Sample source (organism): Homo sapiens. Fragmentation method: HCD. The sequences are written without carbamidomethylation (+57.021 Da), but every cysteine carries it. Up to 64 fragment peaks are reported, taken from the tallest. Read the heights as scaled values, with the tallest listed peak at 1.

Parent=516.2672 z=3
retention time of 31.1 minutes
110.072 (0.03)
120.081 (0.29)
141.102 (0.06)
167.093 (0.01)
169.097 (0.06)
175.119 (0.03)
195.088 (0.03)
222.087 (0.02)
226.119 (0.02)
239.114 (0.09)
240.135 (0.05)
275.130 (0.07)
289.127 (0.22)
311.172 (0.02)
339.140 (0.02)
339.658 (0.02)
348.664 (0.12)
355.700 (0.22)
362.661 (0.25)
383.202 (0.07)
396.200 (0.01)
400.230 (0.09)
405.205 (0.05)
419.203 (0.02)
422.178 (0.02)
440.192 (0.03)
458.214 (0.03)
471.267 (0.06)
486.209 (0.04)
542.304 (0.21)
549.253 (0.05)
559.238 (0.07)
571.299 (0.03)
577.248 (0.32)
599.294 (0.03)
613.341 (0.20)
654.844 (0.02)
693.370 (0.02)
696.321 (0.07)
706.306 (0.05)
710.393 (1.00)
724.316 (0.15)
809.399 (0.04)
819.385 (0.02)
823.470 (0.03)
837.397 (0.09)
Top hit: THSGGHFIPAAAPQR - 0.99
PTMs: none; Elemental formula: C68H103N23O19; Theoretical neutral mass: 1545.7801 Da; Bond coverage: 10 of 14; Protein match: Esterase OVCA2 (OVCA2, Q8WZ82); Residues: 201-215; Organism: Homo sapiens; Neutral mass: 1545.780 Da; Order not fixed by the main ion series: T1-H2, S3-G5, P13-Q14
Annotated peaks: 110.07 immonium H | 120.08 immonium F | 141.10 internal PA-CO | 167.09 internal GH-CO | 169.10 internal PA | 175.12 y1 | 195.09 internal GH | 226.12 internal PQ | 239.11 b2 | 240.14 internal PAA | 289.13 b6 2+ | 311.17 internal PAAA | 339.14 internal HSGG | 355.70 y7 2+ | 362.66 b7 2+ | 383.20 y3-NH3 | 400.23 y3 | 419.20 b8 2+ | 422.18 b5-H2O | 440.19 b5 | 471.27 y4 | 542.30 y5 | 549.25 a6 | 559.24 b6-H2O | 577.25 b6 | 613.34 y6 | 654.84 y13 2+ | 693.37 y7-NH3 | 696.32 a7 | 706.31 b7-H2O | 710.39 y7 | 724.32 b7 | 819.39 b8-H2O | 837.40 b8